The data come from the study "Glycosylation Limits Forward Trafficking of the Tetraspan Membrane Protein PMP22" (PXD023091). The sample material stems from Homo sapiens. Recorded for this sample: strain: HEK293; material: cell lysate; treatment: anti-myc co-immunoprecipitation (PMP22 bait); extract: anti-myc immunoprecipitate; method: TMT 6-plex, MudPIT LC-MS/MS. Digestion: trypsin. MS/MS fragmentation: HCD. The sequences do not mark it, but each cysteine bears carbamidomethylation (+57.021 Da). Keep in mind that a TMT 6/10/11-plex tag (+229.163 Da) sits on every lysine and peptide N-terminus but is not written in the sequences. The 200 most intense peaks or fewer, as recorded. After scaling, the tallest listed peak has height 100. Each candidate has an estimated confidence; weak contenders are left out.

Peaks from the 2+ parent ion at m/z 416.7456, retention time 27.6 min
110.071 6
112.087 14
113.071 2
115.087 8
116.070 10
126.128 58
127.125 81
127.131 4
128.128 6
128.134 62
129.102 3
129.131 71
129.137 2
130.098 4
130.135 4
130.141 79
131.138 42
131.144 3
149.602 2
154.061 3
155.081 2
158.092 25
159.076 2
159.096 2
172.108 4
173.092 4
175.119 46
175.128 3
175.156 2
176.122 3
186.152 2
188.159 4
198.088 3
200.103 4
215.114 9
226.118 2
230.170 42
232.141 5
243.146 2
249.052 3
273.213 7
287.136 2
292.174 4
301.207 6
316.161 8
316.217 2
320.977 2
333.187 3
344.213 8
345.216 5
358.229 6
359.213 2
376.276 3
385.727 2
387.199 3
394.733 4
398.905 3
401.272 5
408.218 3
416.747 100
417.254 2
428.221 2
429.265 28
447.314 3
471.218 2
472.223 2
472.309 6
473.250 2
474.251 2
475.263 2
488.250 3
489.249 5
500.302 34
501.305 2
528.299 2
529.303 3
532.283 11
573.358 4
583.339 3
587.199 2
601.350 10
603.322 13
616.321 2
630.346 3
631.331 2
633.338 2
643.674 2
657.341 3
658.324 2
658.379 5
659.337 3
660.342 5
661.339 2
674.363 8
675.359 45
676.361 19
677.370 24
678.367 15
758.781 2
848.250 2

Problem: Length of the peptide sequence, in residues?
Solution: 7 residues.

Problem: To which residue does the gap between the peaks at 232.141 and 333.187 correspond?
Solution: gap=101.046; residue=threonine (T); residue mass=101.048

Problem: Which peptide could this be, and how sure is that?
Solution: AGAATGR (0.99)

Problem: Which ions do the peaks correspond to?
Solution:
mz,ion
112.087,R-17 immonium
126.128,tag reporter
127.125,tag reporter
127.131,tag reporter
128.128,tag reporter
128.134,tag reporter
129.131,tag reporter
129.137,tag reporter
130.135,tag reporter
130.141,tag reporter
131.138,tag reporter
131.144,tag reporter
155.081,int(AT-18)
158.092,y(1)-17
159.076,int(TG)
159.096,y(1)-17 iso1
173.092,int(AT)
175.119,y(1)
176.122,y(1) iso1
200.103,int(GAA)
215.114,y(2)-17
230.170,tag ion
232.141,y(2)
273.213,a(1)
301.207,b(1)
316.161,y(3)-17
333.187,y(3)
358.229,b(2)
387.199,y(4)-17
401.272,a(3)
416.747,p(2+)
429.265,b(3)
472.309,a(4)
475.263,y(5)
500.302,b(4)
501.305,b(4) iso1
532.283,y(6)
573.358,a(5)
583.339,b(5)-18
601.350,b(5)

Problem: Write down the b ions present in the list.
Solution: b1, b2, b3, b4 and b5.

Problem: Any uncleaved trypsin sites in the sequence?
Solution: No, none.

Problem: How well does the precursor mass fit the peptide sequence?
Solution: Taking 416.7456 as the calculated m/z, the error equals +0.1 ppm.

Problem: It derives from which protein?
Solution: ATP synthase F(1) complex subunit beta, mitochondrial (ATP5F1B, P06576), residues 56 to 62.